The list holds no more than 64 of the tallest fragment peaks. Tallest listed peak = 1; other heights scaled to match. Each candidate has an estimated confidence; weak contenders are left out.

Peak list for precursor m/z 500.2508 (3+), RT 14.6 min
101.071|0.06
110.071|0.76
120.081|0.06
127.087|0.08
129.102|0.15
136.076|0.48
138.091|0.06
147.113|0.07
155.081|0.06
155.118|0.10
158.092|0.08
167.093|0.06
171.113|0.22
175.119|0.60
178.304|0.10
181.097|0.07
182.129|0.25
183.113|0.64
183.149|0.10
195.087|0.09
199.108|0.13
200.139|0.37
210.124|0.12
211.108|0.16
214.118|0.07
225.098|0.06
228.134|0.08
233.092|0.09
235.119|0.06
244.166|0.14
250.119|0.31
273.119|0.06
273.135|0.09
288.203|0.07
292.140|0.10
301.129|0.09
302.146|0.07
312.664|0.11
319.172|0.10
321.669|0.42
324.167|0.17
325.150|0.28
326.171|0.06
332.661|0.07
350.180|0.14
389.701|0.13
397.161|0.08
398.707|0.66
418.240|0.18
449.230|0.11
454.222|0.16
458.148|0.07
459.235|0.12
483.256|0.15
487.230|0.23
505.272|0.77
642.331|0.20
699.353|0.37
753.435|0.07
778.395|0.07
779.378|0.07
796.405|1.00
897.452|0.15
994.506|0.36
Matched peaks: y1 +R at 175.119; y3 +SG at 319.172; y4 +V at 418.240; y5 +S at 505.272; y6 +H at 642.331; y6++ at 321.669; y7 +G at 699.353; y7++ at 350.180; y8 +P at 796.405; y8++ at 398.707; y9 +T at 897.452; y9++ at 449.230; y10 +P at 994.506; b2 +QV at 228.134; y1-NH3 at 158.092; y3-NH3 at 302.146; y6-H2O++ at 312.664; y8-H2O at 778.395; y8-NH3 at 779.378; y8-H2O++ at 389.701; b2-H2O at 210.124; b2-NH3 at 211.108; b3-H2O at 324.167; b3-NH3 at 325.150; b4-H2O at 487.230; a1 at 101.071; a2 at 200.139; internal PG-CO at 127.087; internal PG at 155.081; internal GH-CO at 167.093; internal PT-CO at 171.113; internal PT-H2O at 181.097; internal GH at 195.087; internal PT at 199.108; internal VN at 214.118; internal HS at 225.098; internal PGH at 292.140; immonium H at 110.071; immonium Y at 136.076
First choice: QVNYPTPGHSVSGR [0.99]
Modified residues: none | Elemental formula: C64H99N21O21 | Theoretical neutral mass: 1497.7324 Da | Precursor mass error: -1.2 ppm | Intensity explained: 74% | From protein: Basement membrane-specific heparan sulfate proteoglycan core protein (O3P69_003490, A0AAW0UMJ9) | Residues: 1518-1531 | Precursor neutral mass: 1497.731 Da | Cleavage: one end was not made by the enzyme | Stretches of unproven order: Q1-V2, N3-Y4, S12-G13

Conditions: The sample under study is from Scylla paramamosain. The digest was prepared with trypsin. Fragmentation was carried out by HCD, with Orbitrap Fusion Lumos as the instrument.